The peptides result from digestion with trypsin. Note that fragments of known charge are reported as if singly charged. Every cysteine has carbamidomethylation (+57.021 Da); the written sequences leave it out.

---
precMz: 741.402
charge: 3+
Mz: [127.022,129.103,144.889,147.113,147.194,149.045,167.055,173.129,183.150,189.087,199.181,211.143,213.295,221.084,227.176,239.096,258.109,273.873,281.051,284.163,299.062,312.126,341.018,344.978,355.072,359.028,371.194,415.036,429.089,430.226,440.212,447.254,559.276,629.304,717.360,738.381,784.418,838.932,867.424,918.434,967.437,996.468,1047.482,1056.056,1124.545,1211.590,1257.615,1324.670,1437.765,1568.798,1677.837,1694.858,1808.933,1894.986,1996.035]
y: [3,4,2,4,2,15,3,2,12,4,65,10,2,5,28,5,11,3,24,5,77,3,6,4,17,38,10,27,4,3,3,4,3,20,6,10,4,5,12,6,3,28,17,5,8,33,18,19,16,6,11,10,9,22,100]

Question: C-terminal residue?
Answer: Lysine, i.e. K.

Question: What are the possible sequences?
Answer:
- LLTSIQELISKEEYQSNVK, very strong

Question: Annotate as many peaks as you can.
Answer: y1 at 147.113 | y4 at 447.254 | y6 at 738.381 | y7 at 867.424 | y8 at 996.468 | y9 at 1124.545 | y10 at 1211.590 | y11 at 1324.670 | y12 at 1437.765 | y14 at 1694.858 | y16 at 1894.986 | y17 at 1996.035 | b2 at 227.176 | y1-H2O at 129.103 | y4-NH3 at 430.226 | y14-NH3 at 1677.837 | y14-H2O++ at 838.932 | a2 at 199.181 | internal-TS at 189.087 | internal-QE at 258.109 | internal-IQE at 371.194

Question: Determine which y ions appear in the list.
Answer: y1, y4, y6, y7, y8, y9, y10, y11, y12, y14, y16 and y17.

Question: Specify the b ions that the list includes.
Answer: b2.